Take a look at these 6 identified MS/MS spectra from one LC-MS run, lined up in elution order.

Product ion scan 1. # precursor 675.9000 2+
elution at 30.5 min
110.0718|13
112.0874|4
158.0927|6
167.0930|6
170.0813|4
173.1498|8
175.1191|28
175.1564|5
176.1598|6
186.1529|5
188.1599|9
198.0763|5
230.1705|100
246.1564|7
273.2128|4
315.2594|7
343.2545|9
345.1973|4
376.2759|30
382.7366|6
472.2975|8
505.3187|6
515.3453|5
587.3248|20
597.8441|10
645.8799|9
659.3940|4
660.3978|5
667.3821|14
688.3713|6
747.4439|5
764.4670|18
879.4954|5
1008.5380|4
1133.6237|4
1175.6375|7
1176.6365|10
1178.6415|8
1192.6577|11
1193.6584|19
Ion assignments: 175.1191 is y1 +R, 764.4670 is y4 +TMK(tmt), 382.7366 is y4++, 879.4954 is y5 +D, 1008.5380 is y6 +E, 343.2545 is b1 +(tmt)-L, 472.2975 is b2 +E, 587.3248 is b3 +D, 688.3713 is b4 +T, 158.0927 is y1-NH3, 747.4439 is y4-NH3, 315.2594 is a1, 667.3821 is p-NH3++, 112.0874 is imm R-NH3, 230.1705 is whole tag
Best candidate: (tmt)-LEDTMK(tmt)R (99%)
Bonds covered: 5 of 6; Order not shown by the fragments: M5-K6

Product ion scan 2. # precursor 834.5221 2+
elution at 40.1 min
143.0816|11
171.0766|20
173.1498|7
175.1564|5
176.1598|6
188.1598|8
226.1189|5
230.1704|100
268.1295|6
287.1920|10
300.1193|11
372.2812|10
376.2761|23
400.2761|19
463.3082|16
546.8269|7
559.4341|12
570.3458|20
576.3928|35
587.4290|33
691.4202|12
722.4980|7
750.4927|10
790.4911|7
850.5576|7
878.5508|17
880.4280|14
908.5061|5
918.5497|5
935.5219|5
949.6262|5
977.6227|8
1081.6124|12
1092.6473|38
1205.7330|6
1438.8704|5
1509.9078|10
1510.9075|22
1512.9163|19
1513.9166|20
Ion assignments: 376.2761 is y1 +K(tmt), 463.3082 is y2 +S, 576.3928 is y3 +L, 691.4202 is y4 +D, 790.4911 is y5 +V, 918.5497 is y6 +Q, 1081.6124 is y7 +Y, 587.4290 is b1 +(tmt)-K(tmt), 750.4927 is b2 +Y, 878.5508 is b3 +Q, 977.6227 is b4 +V, 1092.6473 is b5 +D, 546.8269 is b5++, 1205.7330 is b6 +L, 559.4341 is a1, 722.4980 is a2, 850.5576 is a3, 949.6262 is a4, 230.1704 is whole tag
Best candidate: (tmt)-K(tmt)YQVDLSK(tmt) (99%)
Bonds covered: 7 of 7; Order not shown by the fragments: none

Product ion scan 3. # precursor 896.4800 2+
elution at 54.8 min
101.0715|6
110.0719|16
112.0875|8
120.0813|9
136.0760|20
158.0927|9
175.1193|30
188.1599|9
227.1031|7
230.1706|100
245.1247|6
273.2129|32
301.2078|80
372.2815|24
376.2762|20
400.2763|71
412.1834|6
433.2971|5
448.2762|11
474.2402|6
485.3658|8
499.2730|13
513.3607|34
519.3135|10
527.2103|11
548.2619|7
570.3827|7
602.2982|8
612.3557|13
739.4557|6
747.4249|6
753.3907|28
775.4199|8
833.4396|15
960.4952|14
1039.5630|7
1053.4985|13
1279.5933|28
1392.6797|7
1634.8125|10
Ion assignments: 175.1193 is y1 +R, 753.3907 is y7, 1053.4985 is y10 +GQD, 1279.5933 is y12 +PE, 1392.6797 is y13 +L, 301.2078 is b1 +(tmt)-A, 400.2763 is b2 +V, 513.3607 is b3 +L, 739.4557 is b5 +PE, 1039.5630 is b8 +GQD, 158.0927 is y1-NH3, 245.1247 is y2-NH3, 273.2129 is a1, 372.2815 is a2, 485.3658 is a3, 227.1031 is PE internal, 412.1834 is PEGQ internal, 527.2103 is PEGQD internal, 101.0715 is imm Q, 112.0875 is imm R-NH3, 120.0813 is imm F, 230.1706 is whole tag
Best candidate: (tmt)-AVLPEGQDVTSGFSR (90%)
Bonds covered: 6 of 14; Order not shown by the fragments: P4-E5, G6-D8, V9-S14

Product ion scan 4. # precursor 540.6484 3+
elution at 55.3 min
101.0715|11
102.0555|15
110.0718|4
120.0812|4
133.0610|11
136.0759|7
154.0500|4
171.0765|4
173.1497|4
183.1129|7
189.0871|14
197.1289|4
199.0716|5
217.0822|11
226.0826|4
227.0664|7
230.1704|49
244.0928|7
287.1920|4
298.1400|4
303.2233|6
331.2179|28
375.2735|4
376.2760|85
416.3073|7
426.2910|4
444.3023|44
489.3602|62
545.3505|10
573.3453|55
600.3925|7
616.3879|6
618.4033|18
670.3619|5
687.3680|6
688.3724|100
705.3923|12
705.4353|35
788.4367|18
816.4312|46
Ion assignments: 376.2760 is y1 +K(tmt), 489.3602 is y2 +L, 618.4033 is y3 +E, 705.4353 is y4 +S, 331.2179 is b1 +(tmt)-T, 444.3023 is b2 +L, 573.3453 is b3 +E, 688.3724 is b4 +D, 816.4312 is b5 +Q, 600.3925 is y3-H2O, 426.2910 is b2-H2O, 670.3619 is b4-H2O, 303.2233 is a1, 416.3073 is a2, 545.3505 is a3, 788.4367 is a5, 189.0871 is SE-CO internal, 199.0716 is SE-H2O internal, 217.0822 is SE internal, 244.0928 is DQ internal, 101.0715 is imm Q, 102.0555 is imm E, 230.1704 is whole tag
Best candidate: (tmt)-TLEDQVSELK(tmt) (99%)
Bonds covered: 9 of 9; Order not shown by the fragments: none

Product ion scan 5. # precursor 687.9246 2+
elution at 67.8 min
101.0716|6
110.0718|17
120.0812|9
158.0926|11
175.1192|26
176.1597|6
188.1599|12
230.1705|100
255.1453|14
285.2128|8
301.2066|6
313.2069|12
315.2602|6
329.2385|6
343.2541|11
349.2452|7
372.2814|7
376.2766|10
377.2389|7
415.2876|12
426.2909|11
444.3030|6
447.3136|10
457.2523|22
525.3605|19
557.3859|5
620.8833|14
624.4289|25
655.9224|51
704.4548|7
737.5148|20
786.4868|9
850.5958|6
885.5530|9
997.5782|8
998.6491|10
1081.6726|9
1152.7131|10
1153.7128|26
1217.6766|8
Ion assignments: 175.1192 is y1 +R, 786.4868 is y7, 885.5530 is y8 +V, 998.6491 is y9 +L, 158.0926 is y1-NH3, 426.2909 is b2-CH4SO, 525.3605 is b3-CH4SO, 624.4289 is b4-CH4SO, 737.5148 is b5-CH4SO, 850.5958 is b6-CH4SO, 1081.6726 is b8-H2O, 655.9224 is p-CH4SO++, 101.0716 is imm Q, 230.1705 is whole tag
Best candidate: (tmt)-M(ox)LVVLLQGTR (90%)
Bonds covered: 4 of 9; Order not shown by the fragments: V4-T9

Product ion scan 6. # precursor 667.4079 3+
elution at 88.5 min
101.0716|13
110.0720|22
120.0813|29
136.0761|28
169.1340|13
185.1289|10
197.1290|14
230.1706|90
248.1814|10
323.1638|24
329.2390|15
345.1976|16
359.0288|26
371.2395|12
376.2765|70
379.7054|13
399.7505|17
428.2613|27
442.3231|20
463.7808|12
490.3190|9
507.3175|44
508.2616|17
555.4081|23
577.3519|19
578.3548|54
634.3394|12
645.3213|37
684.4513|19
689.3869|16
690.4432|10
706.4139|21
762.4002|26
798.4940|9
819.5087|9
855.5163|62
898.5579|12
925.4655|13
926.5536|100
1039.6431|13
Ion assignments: 376.2765 is y1 +K(tmt), 507.3175 is y2 +M, 578.3548 is y3 +A, 706.4139 is y4 +Q, 329.2390 is b1 +(tmt)-V, 442.3231 is b2 +I, 555.4081 is b3 +I, 684.4513 is b4 +E, 798.4940 is b6 +GG, 855.5163 is b7 +G, 926.5536 is b8 +A, 1039.6431 is b9 +L, 689.3869 is y4-NH3, 345.1976 is y4-NH3++, 898.5579 is a8, 185.1289 is AL internal, 101.0716 is imm Q, 230.1706 is whole tag
Best candidate: (tmt)-VIIEGGGALAALQAMK(tmt) (99%)
Bonds covered: 12 of 15; Order not shown by the fragments: A10-L12

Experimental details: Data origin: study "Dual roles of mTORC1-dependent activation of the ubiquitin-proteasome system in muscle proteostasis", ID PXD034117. The specimen is from Mus musculus. Gastrocnemius or tibialis anterior lysed in SDC, trypsin digested, TMT 10-plex labeled, high-pH fractionated into 12 fractions; nanoLC (EASY-nLC 1000, C18, 90 min gradient) on Q Exactive HF, HCD. Sample conditions: material: skeletal muscle. enzyme=trypsin. Measurements were performed with Q Exactive HF as the instrument.